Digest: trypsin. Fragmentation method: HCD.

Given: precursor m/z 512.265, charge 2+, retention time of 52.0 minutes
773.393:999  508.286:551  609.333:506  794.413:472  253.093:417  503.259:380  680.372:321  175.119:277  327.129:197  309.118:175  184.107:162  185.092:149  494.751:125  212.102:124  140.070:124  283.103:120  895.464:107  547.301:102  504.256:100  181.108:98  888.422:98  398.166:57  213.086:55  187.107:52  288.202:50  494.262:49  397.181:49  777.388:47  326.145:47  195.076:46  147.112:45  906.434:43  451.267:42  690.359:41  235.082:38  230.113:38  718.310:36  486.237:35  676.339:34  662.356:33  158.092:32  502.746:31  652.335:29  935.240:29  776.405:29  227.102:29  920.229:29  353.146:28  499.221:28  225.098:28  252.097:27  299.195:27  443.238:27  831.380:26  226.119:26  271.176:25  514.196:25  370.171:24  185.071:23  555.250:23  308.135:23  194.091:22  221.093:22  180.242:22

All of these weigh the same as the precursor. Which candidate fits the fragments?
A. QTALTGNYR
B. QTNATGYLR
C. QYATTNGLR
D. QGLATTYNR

It's B: QTNATGYLR. Tally of matched b and y ions: 4 for A, 9 for B, 3 for C and 2 for D.

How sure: 99%
Ions assigned: y1-NH3 (158.092), y1 (175.119), b2-H2O (212.102), b2-NH3 (213.086), int GY (221.093), b2 (230.113), y2-NH3 (271.176), y2 (288.202), b3-H2O (326.145), b3-NH3 (327.129), b4-H2O (397.181), b4-NH3 (398.166), y3 (451.267), prec-H2O++ (503.259), y4 (508.286), b6-H2O (555.250), y5 (609.333), y6-H2O (662.356), y6 (680.372), b7-H2O (718.310), y7-H2O (776.405), y7-NH3 (777.388), y7 (794.413), y8 (895.464)
Likely interfering peptide: HDPESWVR (2+), giving b2 (253.093), y4 (547.301), y5 (676.339), y6 (773.393), y7 (888.422)